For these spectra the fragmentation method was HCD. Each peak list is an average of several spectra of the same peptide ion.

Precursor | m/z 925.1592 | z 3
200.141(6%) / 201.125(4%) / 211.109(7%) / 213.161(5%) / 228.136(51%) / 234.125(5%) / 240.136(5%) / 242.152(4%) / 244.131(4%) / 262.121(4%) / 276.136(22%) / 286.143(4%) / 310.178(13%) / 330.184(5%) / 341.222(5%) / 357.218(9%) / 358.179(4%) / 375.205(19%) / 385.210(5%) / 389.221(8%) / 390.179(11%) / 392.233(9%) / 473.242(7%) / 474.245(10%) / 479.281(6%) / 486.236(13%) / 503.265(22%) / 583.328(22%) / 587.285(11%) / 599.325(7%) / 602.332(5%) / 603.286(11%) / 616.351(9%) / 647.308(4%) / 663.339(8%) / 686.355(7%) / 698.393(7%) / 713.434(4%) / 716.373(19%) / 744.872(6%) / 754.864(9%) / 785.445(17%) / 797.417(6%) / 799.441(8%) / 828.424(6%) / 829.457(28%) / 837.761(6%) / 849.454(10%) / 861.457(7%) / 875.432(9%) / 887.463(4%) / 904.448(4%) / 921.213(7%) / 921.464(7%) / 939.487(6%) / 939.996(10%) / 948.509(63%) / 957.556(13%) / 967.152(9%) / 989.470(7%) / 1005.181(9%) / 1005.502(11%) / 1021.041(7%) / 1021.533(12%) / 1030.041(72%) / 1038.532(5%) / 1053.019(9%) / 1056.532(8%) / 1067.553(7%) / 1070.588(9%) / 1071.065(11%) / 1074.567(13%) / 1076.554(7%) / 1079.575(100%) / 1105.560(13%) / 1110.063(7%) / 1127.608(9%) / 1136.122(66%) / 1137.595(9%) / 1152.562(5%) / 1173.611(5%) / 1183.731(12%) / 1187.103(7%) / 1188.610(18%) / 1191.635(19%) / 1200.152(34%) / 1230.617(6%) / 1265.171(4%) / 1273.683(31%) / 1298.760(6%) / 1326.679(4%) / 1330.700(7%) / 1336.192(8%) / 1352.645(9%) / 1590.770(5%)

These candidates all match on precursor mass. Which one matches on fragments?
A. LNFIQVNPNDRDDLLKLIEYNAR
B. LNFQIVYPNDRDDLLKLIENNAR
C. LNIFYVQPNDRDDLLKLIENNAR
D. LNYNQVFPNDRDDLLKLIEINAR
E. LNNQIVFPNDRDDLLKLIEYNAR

B fits best.

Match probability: 99%
Peak labels: y18++ (1079.575) | y17++ (1030.041) | y19++ (1136.122) | y16++ (948.509) | b2 (228.136) | y20++ (1200.152) | y21++ (1273.683) | y7 (829.457) | b4 (503.265) | internal FQ (276.136) | y6 (716.373) | b3 (375.205) | y20-NH3++ (1191.635) | y13++ (785.445) | b4-NH3 (486.236) | y8 (957.556) | y10 (1183.731) | y17-NH3++ (1021.533) | internal NFQ (390.179) | y18-NH3++ (1071.065) | y5 (603.286) | y21+++ (849.454) | y4 (474.245) | y16-NH3++ (939.996) | y19-NH3++ (1127.608) | b5 (616.351) | internal FQI (389.221) | b17-NH3++ (1021.041) | b5-NH3 (599.325) | b2-NH3 (211.109) | y22++ (1330.700) | b6-NH3 (698.393) | b7-NH3 (861.457) | y8++ (479.281) | y11 (1298.760) | a2 (200.141) | internal IV (213.161) | b13 (1590.770) | internal QIV (341.222) | internal NF-CO (234.125) | y22+++ (887.463) | internal NF (262.121) | y21-NH3++ (1265.171) | b3-NH3 (358.179) | internal QI (242.152)